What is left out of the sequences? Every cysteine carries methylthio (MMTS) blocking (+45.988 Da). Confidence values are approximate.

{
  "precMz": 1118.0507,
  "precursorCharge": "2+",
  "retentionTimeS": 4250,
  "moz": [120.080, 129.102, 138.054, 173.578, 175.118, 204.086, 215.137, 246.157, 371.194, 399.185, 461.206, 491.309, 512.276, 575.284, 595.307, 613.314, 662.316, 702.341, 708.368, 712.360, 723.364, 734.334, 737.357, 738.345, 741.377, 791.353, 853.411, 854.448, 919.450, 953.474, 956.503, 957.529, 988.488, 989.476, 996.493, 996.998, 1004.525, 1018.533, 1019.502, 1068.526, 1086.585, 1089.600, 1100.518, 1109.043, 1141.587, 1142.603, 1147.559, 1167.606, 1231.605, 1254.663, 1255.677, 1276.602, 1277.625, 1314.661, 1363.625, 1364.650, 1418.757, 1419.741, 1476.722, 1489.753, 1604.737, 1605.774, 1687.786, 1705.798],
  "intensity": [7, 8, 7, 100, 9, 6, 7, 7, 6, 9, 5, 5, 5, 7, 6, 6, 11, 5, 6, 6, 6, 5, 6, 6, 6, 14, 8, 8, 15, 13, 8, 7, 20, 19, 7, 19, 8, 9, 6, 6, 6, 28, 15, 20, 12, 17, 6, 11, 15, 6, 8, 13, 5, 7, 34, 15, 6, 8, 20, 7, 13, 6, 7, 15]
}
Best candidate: EISSLTQLSEEVKESAEEAR, probability 99%
Molecular formula: C92H155N25O39 | Backbone bonds with an ion: 14 of 19 | Source protein: Golgb1 protein (Golgb1, B2RWW2)
Annotation:
175.12 → y1
246.16 → y2
575.28 → y5
662.32 → y6
791.35 → y7
919.45 → y8
1018.53 → y9
1147.56 → y10
1276.60 → y11
1363.63 → y12
1476.72 → y13
1705.80 → y15
853.41 → y15²⁺
953.47 → y17²⁺
997.00 → y18²⁺
1687.79 → y15-H2O
988.49 → y18-NH3²⁺
399.19 → b4-H2O
512.28 → b5-H2O
613.31 → b6-H2O
741.38 → b7-H2O
854.45 → b8-H2O
215.14 → a2
1109.04 → p-H2O²⁺

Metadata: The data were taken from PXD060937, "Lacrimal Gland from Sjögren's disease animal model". Sample species: Mus musculus. The study compares the lacrimal gland proteome of a mouse model of Sjögren's disease and aqueous-deficient dry eye with wild-type control mice. Lacrimal glands from 38-week-old male NOD-derived NOR/LtJ mice and age- and sex-matched BALB/c controls were analysed by label-free quantitative proteomics. Recorded for this sample: material: lacrimal gland; strain: BALB/c; health: healthy control; time: 38 weeks of age; extract: urea lysate, S-Trap tryptic digest. Cleavage enzyme: trypsin. Note that the data were acquired on Orbitrap Fusion ETD with HCD fragmentation.